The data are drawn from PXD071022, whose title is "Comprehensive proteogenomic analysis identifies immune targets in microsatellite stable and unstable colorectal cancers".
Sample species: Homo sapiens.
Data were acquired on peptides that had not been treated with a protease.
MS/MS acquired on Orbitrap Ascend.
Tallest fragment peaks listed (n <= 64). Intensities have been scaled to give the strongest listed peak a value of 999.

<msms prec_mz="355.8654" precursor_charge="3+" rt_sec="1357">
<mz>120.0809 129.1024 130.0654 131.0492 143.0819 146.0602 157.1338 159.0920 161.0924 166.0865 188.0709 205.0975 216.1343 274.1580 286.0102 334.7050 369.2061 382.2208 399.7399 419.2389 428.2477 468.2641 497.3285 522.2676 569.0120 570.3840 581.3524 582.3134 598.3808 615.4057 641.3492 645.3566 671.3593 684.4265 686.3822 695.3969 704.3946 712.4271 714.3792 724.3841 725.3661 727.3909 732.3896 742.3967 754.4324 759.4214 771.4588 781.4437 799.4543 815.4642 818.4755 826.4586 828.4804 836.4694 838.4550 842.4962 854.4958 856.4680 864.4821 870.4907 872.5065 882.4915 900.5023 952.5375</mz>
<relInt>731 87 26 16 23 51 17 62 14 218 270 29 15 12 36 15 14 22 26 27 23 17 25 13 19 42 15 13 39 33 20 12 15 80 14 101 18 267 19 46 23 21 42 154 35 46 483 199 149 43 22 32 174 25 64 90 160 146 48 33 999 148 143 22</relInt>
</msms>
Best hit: LARRTNSTF - 99%
Calculated monoisotopic mass: 1064.5727 Da | Matched intensity: 63% | Backbone bonds with an ion: 6 of 8 | Protein: Large ribosomal subunit protein eL18 (RPL18, Q07020) | Residues: 35-43 | Organism: Homo sapiens
Labelled peaks: 120.0809 -> imm F; 157.1338 -> a2; 166.0865 -> y1; 497.3285 -> b4; 570.3840 -> a5; 581.3524 -> b5-NH3; 598.3808 -> b5; 684.4265 -> a6; 695.3969 -> b6-NH3; 712.4271 -> b6; 725.3661 -> y6; 771.4588 -> a7; 781.4437 -> b7-H2O; 799.4543 -> b7; 872.5065 -> a8; 882.4915 -> b8-H2O; 900.5023 -> b8